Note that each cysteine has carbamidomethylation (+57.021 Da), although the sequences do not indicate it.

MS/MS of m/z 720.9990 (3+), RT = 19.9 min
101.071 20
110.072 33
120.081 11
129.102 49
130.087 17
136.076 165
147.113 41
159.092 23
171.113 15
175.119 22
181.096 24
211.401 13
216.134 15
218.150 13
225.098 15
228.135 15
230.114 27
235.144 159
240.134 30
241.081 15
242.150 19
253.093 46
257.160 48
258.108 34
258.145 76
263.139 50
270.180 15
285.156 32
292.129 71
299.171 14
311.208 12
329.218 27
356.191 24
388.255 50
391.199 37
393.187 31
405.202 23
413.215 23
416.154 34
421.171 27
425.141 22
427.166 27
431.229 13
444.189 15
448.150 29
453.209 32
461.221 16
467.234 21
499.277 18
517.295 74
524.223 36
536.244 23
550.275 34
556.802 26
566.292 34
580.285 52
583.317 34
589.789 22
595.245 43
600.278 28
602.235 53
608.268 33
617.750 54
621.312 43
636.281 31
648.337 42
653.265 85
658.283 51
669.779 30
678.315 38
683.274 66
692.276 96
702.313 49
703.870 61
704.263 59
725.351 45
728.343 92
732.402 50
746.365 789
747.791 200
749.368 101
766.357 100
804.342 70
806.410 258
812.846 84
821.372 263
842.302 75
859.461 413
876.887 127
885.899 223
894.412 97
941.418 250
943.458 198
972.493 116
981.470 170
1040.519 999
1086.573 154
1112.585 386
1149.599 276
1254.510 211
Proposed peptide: VYQEWYDHPHSAMELQK (firm, 99%)
PTMs: none | Molecular formula: C98H137N25O29S | Calculated monoisotopic mass: 2159.9735 Da | Explained intensity: 41% | Cleavages seen: 11 of 16 | Measured neutral mass: 2159.975 Da
Annotation: 147.113 = y(1) | 388.255 = y(3) | 517.295 = y(4) | 648.337 = y(5) | 806.410 = y(7) | 943.458 = y(8) | 1040.519 = y(9) | 728.343 = y(12)++ | 821.372 = y(13)++ | 885.899 = y(14)++ | 263.139 = b(2) | 391.199 = b(3) | 129.102 = y(1)-H2O | 130.087 = y(1)-NH3 | 257.160 = y(2)-H2O | 258.145 = y(2)-NH3 | 580.285 = y(10)-H2O++ | 876.887 = y(14)-H2O++ | 941.418 = y(15)-NH3++ | 669.779 = b(10)-NH3++ | 235.144 = a(2) | 393.187 = int(PHSA) | 416.154 = int(YDH) | 421.171 = int(YQE) | 444.189 = int(QEW) | 602.235 = int(WYDH) | 101.071 = imm. Q | 110.072 = imm. H | 136.076 = imm. Y | 159.092 = imm. W

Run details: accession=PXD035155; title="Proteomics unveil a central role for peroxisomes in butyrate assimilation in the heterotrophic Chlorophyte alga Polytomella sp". The sample was taken from Polytomella sp. SAG 198.80. Sample conditions: strain: SAG 198.80; material: cells; medium: HBP medium with butyrate (1 gC/L); time: exponential growth phase. enzyme=trypsin. Run on Q Exactive HF.